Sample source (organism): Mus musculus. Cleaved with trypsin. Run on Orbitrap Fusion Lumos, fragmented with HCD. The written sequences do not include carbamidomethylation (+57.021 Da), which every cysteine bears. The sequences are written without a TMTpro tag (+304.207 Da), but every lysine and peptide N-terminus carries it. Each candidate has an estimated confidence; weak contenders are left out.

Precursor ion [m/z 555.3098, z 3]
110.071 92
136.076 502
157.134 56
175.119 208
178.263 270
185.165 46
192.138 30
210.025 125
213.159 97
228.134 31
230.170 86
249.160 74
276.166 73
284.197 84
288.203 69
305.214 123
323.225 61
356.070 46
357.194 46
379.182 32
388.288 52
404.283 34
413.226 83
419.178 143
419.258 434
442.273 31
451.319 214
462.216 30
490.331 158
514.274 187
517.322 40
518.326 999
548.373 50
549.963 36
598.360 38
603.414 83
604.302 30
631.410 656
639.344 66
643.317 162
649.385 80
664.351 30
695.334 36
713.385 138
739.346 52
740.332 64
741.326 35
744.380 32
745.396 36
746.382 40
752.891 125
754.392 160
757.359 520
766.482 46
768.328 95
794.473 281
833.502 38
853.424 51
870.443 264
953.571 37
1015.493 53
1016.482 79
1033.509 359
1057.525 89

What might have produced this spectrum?
NVIYINETHTR (confident)

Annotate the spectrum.
175.119 (y1), 276.166 (y2), 413.226 (y3), 514.274 (y4), 643.317 (y5), 757.359 (y6), 379.182 (y6++), 870.443 (y7), 1033.509 (y8), 419.258 (b1), 518.326 (b2), 631.410 (b3), 794.473 (b4), 745.396 (b10++), 739.346 (y6-H2O), 740.332 (y6-NH3), 853.424 (y7-NH3), 1015.493 (y8-H2O), 1016.482 (y8-NH3), 490.331 (a2), 603.414 (a3), 766.482 (a4), 185.165 (internal VI-CO), 213.159 (internal VI), 228.134 (internal IN), 110.071 (immonium H), 136.076 (immonium Y), 305.214 (whole tag)

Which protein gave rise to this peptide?
Glycerol-3-phosphate acyltransferase 1, mitochondrial (Gpam, Q61586), residues 90 to 100.

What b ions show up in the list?
b1, b2, b3, b4 and b10.